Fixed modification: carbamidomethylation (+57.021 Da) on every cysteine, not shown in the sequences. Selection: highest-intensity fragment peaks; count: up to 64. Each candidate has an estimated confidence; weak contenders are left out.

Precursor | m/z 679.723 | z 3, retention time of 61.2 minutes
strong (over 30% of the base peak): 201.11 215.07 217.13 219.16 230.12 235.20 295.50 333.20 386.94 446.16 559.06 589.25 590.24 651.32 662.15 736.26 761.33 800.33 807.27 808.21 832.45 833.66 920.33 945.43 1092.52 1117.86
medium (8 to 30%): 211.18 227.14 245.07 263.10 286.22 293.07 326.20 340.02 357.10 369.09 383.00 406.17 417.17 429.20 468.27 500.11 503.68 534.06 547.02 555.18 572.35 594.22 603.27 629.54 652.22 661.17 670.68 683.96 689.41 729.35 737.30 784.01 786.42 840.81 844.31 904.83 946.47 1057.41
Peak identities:
333.20  y_3
446.16  y_4
761.33  y_7
832.45  y_8
945.43  y_9
840.81  y_15^2+
800.33  b_7
1092.52  b_9
547.02  b_9^2+
603.27  b_10^2+
429.20  y_4-NH3
594.22  b_10-H2O^2+
Possible peptides: {"KKTELSIYELASDILSVK": "99%"}
Molecular formula: C92H157N21O30
Intensity explained: 25%
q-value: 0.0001
From protein: Post-transcriptional regulator ComN (comN, O32049)
Protein's organism: Bacillus subtilis
Observed mass: 2036.147 Da

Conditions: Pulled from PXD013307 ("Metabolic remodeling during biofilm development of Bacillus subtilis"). Species sampled: Bacillus subtilis subsp. subtilis NCIB 3610 = ATCC 6051 = DSM 10. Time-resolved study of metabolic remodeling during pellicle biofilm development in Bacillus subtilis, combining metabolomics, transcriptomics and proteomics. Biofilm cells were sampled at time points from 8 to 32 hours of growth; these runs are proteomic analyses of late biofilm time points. Sample details: strain: NCIB 3610; material: pellicle biofilm cells; time: 32 h. Digestion protease: trypsin. The method of fragmentation was HCD. Fragments were measured at unit resolution, so match them within 0.5 m/z.